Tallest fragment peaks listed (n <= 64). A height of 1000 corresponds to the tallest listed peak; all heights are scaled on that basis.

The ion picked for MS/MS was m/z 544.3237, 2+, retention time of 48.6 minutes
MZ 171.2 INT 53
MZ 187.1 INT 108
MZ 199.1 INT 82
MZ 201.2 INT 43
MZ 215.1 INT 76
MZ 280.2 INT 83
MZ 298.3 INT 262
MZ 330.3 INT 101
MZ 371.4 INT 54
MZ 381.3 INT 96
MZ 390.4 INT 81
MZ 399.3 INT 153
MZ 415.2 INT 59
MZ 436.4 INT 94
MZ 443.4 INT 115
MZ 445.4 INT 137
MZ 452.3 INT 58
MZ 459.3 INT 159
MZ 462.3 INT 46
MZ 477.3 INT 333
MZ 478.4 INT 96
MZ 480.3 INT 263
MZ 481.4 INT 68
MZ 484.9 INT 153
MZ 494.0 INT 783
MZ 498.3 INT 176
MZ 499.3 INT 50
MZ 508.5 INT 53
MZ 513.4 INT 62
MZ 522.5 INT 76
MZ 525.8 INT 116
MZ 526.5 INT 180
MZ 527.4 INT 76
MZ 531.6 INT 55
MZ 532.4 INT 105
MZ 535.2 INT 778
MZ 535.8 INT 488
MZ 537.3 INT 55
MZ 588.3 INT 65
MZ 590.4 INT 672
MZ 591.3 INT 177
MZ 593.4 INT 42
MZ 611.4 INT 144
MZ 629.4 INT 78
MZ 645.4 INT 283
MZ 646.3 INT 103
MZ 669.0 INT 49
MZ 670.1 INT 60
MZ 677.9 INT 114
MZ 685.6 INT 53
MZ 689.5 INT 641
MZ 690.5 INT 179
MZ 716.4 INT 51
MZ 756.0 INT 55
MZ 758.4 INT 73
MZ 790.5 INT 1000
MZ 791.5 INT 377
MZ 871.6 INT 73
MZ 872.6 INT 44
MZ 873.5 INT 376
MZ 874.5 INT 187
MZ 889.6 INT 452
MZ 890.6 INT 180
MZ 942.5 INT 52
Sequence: TPVTVISSGVK 99%
Modifications: none
Error: +4.0 ppm
Matched intensity: 69%
Bond coverage: 7 of 10
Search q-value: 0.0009
Residues whose order the peaks leave open: S8-K11
Marked peaks: [(171.2, "a2+"), (199.1, "b2+"), (280.2, "b3-H2O+"), (298.3, "b3+"), (371.4, "a4+"), (381.3, "b4-H2O+"), (390.4, "y4+"), (399.3, "b4+"), (436.4, "y9-H2O++"), (445.4, "y9++"), (459.3, "y5-H2O+"), (477.3, "y5+"), (478.4, "y5+ isotope"), (480.3, "b5-H2O+"), (481.4, "b5-H2O+ isotope"), (484.9, "y10-H2O++"), (494.0, "y10++"), (498.3, "b5+"), (499.3, "b5+ isotope"), (535.2, "prec-H2O++"), (590.4, "y6+"), (591.3, "y6+ isotope"), (593.4, "b6-H2O+"), (611.4, "b6+"), (689.5, "y7+"), (690.5, "y7+ isotope"), (790.5, "y8+"), (791.5, "y8+ isotope"), (871.6, "y9-H2O+"), (889.6, "y9+"), (890.6, "y9+ isotope")]

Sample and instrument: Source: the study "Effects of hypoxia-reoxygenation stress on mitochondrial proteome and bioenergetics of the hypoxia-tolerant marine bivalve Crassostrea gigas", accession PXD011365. Biological source: Magallana gigas. The sample: material: gill mitochondria; extract: phosphoprotein-enriched mitochondrial proteins. Proteins were proteolysed with trypsin. The method of fragmentation was CID. Expect fragment mass errors of up to 0.5 m/z.